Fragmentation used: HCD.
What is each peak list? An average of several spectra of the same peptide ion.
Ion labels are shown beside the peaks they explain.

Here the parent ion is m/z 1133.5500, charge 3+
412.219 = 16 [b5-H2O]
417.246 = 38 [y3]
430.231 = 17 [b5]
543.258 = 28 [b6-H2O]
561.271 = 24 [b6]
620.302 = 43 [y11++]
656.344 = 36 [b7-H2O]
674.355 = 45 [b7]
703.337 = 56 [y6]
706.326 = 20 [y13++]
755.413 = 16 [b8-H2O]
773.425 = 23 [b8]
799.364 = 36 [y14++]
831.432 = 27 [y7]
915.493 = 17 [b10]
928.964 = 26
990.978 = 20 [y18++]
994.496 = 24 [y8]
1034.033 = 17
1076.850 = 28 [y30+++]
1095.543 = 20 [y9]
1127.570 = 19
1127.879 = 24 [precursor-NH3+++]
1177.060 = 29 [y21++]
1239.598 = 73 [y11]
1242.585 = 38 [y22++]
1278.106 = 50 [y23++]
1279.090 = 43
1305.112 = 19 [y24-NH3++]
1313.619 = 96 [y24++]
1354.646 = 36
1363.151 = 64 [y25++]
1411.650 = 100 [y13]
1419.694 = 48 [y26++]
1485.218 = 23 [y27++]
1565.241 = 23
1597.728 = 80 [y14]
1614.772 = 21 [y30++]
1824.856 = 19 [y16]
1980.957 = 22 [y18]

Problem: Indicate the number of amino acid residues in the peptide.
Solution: Peptide length = 32 residues.

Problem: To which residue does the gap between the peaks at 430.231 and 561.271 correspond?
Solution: Observed 131.040, residue mass 131.040, matched to methionine (M).

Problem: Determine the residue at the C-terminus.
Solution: The residue is arginine (R).

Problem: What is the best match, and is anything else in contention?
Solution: AVTGTMLVAAMKEDGVNIWGDGSTYKGNDIER
ID confidence: firm, 99%
Competing matches: none